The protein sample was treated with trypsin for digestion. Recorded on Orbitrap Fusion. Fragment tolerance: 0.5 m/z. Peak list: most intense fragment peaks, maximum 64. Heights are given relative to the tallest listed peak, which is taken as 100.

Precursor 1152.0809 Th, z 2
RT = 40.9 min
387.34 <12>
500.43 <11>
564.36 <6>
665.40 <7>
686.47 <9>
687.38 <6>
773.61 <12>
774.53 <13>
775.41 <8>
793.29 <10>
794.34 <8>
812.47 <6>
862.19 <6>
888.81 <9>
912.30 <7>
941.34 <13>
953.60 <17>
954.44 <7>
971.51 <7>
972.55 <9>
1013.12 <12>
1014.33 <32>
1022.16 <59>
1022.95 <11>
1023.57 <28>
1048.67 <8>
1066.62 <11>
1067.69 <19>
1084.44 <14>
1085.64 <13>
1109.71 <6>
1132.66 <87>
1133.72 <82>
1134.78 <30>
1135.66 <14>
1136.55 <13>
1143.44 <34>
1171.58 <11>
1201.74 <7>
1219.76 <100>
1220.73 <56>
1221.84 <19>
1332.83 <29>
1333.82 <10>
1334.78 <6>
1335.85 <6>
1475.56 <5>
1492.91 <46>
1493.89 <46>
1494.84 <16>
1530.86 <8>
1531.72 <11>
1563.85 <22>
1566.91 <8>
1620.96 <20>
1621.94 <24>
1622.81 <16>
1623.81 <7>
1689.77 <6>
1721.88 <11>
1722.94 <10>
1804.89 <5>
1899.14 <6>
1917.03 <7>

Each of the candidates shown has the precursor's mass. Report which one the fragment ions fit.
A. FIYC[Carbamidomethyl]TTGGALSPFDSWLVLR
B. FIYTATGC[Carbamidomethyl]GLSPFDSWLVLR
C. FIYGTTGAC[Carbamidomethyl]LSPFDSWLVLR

C.

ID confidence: 0.99
Identified fragments:
  387.34 y3
  500.43 y4
  686.47 y5
  773.61 y6
  1132.66 y9
  1219.76 y10
  1332.83 y11
  1492.91 y12
  1563.85 y13
  1620.96 y14
  1721.88 y15
  912.30 y16++
  1022.16 y18++
  971.51 b9
  1171.58 b11
  1530.86 b14
  1917.03 b17
  1201.74 y10-H2O
  1804.89 y16-H2O
  1013.12 y18-H2O++
  564.36 b5-H2O
  665.40 b6-H2O
  953.60 b9-H2O
  1066.62 b10-H2O
  1899.14 b17-H2O
  1143.44 prec-H2O++
  1220.73 y10 iso1
  1333.82 y11 iso1
  1493.89 y12 iso1
  1621.94 y14 iso1
  1722.94 y15 iso1